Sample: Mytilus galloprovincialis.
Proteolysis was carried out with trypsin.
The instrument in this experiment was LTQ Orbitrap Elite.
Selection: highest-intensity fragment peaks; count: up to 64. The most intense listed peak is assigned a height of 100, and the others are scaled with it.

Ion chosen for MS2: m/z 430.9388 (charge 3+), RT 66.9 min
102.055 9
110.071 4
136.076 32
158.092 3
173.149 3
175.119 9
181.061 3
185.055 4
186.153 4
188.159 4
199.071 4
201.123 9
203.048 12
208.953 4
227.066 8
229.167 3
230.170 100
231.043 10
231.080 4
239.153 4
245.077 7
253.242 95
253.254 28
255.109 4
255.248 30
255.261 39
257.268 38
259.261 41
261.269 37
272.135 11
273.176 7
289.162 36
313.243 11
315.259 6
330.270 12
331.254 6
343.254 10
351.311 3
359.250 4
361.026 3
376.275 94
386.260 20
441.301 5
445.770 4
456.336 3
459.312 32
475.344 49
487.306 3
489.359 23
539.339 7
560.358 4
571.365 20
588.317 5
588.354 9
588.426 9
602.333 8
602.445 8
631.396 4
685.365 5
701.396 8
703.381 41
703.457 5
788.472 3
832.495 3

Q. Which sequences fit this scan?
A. TK[TMT6plex]EDLVK[TMT6plex]
P(correct): 0.99

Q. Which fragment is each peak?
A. 102.06 -> imm E, 230.17 -> tag ion, 359.25 -> y1-NH3, 376.28 -> y1, 441.30 -> b2-H2O, 459.31 -> b2, 475.34 -> y2, 560.36 -> a3, 588.35 -> b3, 588.43 -> y3, 602.33 -> int K[TMT6plex]ED, 685.37 -> b4-H2O, 703.38 -> b4, 703.46 -> y4, 832.50 -> y5

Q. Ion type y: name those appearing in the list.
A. y1, y2, y3, y4 and y5.

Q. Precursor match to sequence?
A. Against the calculated m/z of 430.9393, the error is -1.1 ppm.